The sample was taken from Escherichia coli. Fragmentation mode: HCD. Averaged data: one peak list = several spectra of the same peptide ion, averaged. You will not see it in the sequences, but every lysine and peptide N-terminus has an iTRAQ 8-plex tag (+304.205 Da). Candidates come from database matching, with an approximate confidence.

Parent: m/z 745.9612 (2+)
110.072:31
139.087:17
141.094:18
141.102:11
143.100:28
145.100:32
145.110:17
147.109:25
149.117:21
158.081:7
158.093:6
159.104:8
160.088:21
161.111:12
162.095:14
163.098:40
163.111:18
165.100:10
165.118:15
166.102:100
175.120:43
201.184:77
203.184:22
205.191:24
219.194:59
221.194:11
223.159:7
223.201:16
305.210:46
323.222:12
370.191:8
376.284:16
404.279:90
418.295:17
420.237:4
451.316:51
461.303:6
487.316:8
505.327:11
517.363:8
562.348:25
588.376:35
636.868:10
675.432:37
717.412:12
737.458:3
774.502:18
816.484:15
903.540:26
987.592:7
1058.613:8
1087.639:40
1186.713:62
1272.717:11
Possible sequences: {"VTGIVEHK": "near certain, 99%"}
Chemical formula: C53[13C]14H115N17[15N]2O18
Calculated mass: 1489.9078 Da
Share of listed intensity explained: 35%
Bond coverage: 7 of 7
Protein match: Bifunctional protein GlmU (glmU, P0ACC7)
Location: 149-156
Protein's organism: Escherichia coli
What each peak is: 404.279 -> b1, 451.316 -> y1, 305.210 -> whole tag, 1087.639 -> y7, 675.432 -> b4, 588.376 -> y2, 110.072 -> immonium H, 903.540 -> b6, 562.348 -> b3, 774.502 -> b5, 376.284 -> a1, 816.484 -> y4, 717.412 -> y3, 505.327 -> b2, 487.316 -> b2-18